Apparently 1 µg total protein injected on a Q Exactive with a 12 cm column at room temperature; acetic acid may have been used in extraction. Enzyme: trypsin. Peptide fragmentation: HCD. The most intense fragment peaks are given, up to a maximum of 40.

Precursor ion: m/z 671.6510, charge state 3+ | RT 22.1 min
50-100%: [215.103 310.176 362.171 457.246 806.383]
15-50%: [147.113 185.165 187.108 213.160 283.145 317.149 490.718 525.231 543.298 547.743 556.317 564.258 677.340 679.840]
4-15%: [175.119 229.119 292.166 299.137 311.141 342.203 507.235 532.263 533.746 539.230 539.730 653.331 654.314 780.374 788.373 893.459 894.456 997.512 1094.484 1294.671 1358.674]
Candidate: TGVHHYNGNNIELGTACGR (90%)
Mods: none | Molecular formula: C83H129N29O28S | Monoisotopic mass: 2011.9283 Da | Precursor mass error: +1.4 ppm | Intensity explained: 28% | Backbone bonds with an ion: 8 of 18 | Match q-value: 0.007 | Observed mass: 2011.931 Da
Fragment annotation: 806.383 y8+; 564.258 y6+; 547.743 b10++; 677.340 y7+; 490.718 b9++; 539.730 b10-NH3++ iso1; 539.230 b10-NH3++; 175.119 y1+; 1094.484 b10+; 788.373 y8-H2O+; 532.263 b5+; 507.235 y5+